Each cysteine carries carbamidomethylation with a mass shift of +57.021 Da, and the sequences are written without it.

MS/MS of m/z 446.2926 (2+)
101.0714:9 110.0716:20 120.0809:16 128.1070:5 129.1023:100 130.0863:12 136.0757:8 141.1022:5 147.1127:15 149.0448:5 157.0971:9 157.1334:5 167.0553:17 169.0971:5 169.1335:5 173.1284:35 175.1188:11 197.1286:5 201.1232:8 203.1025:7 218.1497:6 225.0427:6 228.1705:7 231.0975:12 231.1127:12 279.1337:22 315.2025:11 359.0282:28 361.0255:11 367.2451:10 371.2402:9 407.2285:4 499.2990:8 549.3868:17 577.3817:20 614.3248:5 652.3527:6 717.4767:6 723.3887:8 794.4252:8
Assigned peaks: y1-18 (129.1023), y1-17 (130.0863), y1 (147.1127), y2-17 (201.1232), y2 (218.1497), y3 (315.2025), b3 (367.2451), a5 (549.3868), b5 (577.3817)
Leading candidate: RPIPIPAK (95%)
Chemical formula: C42H74N12O9; Monoisotopic mass: 890.5702 Da; Matched intensity: 38%; Protein match: Large ribosomal subunit protein uL6 (rplF, Q31L21); Residues: 7-14; Species: Synechococcus elongatus; Order not fixed by the main ion series: R1-I3, P4-I5

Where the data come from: Sample source (organism): Synechococcus elongatus PCC 7942 = FACHB-805. The sample: strain: PCC 7942; material: isolated thylakoid membranes; genotype: wild type; medium: BG11; treatment: growth light (40 µmol photons m-2 s-1); time: 14 days. Enzymatic digestion was performed using trypsin. Which instrument? Q Exactive.